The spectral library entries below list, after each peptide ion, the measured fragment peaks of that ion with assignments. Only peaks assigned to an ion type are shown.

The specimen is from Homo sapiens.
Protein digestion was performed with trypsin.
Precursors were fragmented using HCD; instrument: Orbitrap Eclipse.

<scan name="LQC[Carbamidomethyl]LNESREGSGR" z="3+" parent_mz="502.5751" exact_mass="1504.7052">
<moz>632.791 688.307 696.819 552.776 374.689 242.150 496.233 687.818 624.283 623.780 439.209 225.122</moz>
<ab>1000 280 191 151 123 115 111 61 60 54 53 50</ab>
<annotation>"y11++" "y12-NH3++" "y12++" "y10++" "y7++" "b2" "y9++" "y12-H2O++" "y11-H2O++ iso1" "y11-H2O++" "y8++" "b2-NH3"</annotation>
</scan>
Probability: 0.99